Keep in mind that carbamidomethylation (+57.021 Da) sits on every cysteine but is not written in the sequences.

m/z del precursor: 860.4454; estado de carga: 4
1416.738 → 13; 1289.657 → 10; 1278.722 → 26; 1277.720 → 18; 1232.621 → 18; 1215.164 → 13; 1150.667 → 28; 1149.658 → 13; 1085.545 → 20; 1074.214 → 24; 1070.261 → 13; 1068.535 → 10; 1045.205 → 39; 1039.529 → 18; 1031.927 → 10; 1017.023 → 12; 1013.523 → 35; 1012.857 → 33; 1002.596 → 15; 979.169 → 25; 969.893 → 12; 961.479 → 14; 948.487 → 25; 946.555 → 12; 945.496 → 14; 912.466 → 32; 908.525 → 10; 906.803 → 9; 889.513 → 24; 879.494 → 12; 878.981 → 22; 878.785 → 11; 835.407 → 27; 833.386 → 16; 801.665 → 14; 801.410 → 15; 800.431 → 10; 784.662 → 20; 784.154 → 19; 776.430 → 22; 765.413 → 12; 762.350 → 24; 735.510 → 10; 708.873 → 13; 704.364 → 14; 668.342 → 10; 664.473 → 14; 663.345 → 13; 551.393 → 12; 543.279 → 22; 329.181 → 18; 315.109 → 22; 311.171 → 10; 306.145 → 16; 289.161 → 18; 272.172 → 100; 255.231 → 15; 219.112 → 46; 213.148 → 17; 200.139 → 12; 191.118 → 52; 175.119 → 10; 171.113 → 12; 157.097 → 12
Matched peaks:
835.41,y(7)
948.49,y(8)
1085.55,y(9)
543.28,y(9)²⁺
1232.62,y(10)
1416.74,y(12)
708.87,y(12)²⁺
765.41,y(13)²⁺
878.98,y(16)²⁺
1017.02,y(18)²⁺
878.79,y(24)³⁺
945.50,y(26)³⁺
979.17,y(27)³⁺
1012.86,y(28)³⁺
1045.21,y(29)³⁺
784.15,y(29)⁴⁺
1074.21,y(30)³⁺
219.11,b(2)
306.15,b(3)
704.36,b(7)
912.47,b(26)³⁺
1068.54,y(9)-NH3
833.39,b(16)-NH3²⁺
191.12,a(2)
171.11,internal-AV
Candidate peptides:
#1 AFSPTTVTTGRGTEFEGAVIALFHLMATRNDK	confident
Modified residues: none; Precursor neutral mass: 3437.752 Da; Residues whose order the peaks leave open: A1-F2, T9-E14, F15-E16, G17-V19, A21-L22, A27-K32
Another precursor seems to contribute: LTNIQFLILYIDPR/2 at m/z 860.00, with y(1) 175.12, y(2) 272.17, b(3) 329.18, y(5) 663.35, y(6) 776.43, y(7) 889.51, y(8) 1002.60, y(9) 1149.66, y(10) 1277.72

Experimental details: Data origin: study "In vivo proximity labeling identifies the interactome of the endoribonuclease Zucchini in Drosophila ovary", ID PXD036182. The sample analysed here came from Drosophila melanogaster. Conditions of this sample: material: ovary; extract: streptavidin-enriched biotinylated peptides. Proteolytic enzyme: trypsin. Fragmentation: HCD; instrument: Orbitrap Eclipse.